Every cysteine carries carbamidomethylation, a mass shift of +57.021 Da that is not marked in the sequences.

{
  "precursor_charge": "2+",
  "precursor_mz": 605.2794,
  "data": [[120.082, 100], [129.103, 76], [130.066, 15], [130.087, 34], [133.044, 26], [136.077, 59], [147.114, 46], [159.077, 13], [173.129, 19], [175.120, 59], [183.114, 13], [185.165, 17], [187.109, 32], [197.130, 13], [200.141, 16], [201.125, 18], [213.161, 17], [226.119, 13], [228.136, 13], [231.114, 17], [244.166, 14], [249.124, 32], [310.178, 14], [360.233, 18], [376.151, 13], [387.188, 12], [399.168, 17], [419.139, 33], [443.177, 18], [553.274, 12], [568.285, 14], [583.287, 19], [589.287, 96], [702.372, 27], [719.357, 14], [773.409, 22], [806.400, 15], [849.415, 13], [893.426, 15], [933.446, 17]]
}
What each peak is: y1+ at 147.114, y5+ at 589.287, y6+ at 702.372, y7+ at 773.409, y8+ at 933.446, y1-H2O+ at 129.103, y1-NH3+ at 130.087, y3-H2O+ at 387.188, b3-H2O+ at 419.139, a2+ at 249.124, int. PSEE at 443.177, F immonium at 120.082, C(cam) immonium at 133.044
Best hit: EFCALPSEEK (0.99)
Modifications: only the fixed ones; Molecular formula: C52H80N12O19S; Calculated monoisotopic mass: 1208.5383 Da; Error: +4.9 ppm; Share of listed intensity explained: 51%; Bond coverage: 5 of 9

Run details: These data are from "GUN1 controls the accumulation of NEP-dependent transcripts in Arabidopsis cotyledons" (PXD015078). Source species: Arabidopsis thaliana. Conditions of this sample: strain: Col-0; genotype: wild type; material: seedlings (cotyledons); treatment: lincomycin; time: 6 days after sowing; extract: soluble protein fraction. Proteolysis was carried out with trypsin. The spectra were recorded on Q Exactive.